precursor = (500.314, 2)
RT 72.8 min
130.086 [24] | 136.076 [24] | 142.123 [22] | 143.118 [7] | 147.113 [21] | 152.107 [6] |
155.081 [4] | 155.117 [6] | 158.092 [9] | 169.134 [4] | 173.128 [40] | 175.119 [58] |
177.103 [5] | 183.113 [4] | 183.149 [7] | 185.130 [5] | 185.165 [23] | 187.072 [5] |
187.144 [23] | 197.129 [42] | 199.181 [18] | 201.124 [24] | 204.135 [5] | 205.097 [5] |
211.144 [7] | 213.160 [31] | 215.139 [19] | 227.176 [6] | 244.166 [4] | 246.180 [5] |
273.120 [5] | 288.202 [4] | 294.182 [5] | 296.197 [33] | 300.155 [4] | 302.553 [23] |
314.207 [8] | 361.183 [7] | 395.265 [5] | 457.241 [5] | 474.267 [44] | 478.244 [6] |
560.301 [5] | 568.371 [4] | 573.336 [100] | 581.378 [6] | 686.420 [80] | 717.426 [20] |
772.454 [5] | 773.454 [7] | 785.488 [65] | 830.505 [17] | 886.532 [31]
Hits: {"LTVIVLADR": 0.99}
Mods: none
Molecular formula: C45H82N12O13
Theoretical neutral mass: 998.6124 Da
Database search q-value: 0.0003
From protein: Early nodulin-like protein 3 (KK1_001527, A0A151SKF1)
Order not shown by the fragments: A7-D8
Peak identities:
- y1-NH3, 158.09
- int. TV-CO, 173.13
- y1, 175.12
- int. TV-H2O, 183.11
- int. LA, 185.13
- int. VI-CO, 185.17
- int. AD, 187.07
- a2, 187.14
- b2-H2O, 197.13
- int. TV, 201.12
- int. VI, 213.16
- b2, 215.14
- y2-NH3, 273.12
- b3-H2O, 296.20
- int. LAD, 300.16
- b3, 314.21
- y3, 361.18
- y4-NH3, 457.24
- y4, 474.27
- y5, 573.34
- y6, 686.42
- y7, 785.49
- y8, 886.53

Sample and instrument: The sample was prepared from Cajanus cajan. Sample conditions: material: leaf. The peptides result from digestion with trypsin. What were the spectra measured on? Q Exactive HF.